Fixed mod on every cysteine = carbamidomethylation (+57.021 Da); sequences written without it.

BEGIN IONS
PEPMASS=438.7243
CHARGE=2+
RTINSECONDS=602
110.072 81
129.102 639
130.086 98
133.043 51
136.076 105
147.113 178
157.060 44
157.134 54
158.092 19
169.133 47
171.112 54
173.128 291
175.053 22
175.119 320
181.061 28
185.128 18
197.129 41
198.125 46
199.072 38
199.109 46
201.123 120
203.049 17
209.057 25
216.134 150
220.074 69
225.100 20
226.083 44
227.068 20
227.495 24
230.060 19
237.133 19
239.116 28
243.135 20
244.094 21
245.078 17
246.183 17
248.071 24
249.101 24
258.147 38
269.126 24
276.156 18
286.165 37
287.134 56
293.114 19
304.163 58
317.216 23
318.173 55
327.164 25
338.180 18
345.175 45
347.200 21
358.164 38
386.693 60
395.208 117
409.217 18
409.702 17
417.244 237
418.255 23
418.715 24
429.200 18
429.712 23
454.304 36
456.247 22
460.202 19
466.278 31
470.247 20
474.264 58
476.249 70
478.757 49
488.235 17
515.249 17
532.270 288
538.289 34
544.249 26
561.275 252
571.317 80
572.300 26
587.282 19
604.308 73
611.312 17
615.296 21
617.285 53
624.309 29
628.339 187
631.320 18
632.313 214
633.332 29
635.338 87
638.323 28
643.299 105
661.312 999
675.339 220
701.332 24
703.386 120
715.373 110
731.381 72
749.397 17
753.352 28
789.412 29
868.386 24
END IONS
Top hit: KSEDLER (confidence 55%) or KSDELER (confidence 15%)
Identified fragments under the best match:
- y5, 661.312
- y1, 175.119
- y4, 532.270
- y3, 417.244
- b2, 216.134
- y5-18, 643.299
- y2, 304.163
- y2-17, 287.134
- b2-18, 198.125
- b2-17, 199.109
- b3, 345.175
- b3-18, 327.164
- b4, 460.202
- y1-17, 158.092
- y4-17, 515.249
Probable second peptide in the scan: CSGPGLER, 2+, precursor 438.20. Ions: b2 248.071, y4 474.264, y5 571.317, y6 628.339, y7 715.373

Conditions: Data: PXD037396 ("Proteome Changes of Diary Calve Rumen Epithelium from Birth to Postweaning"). The sample derives from Bos taurus. Experimental condition: strain: Holstein; material: rumen epithelium. Proteins were proteolysed with trypsin. Instrument: Q Exactive HF (fragmentation by HCD).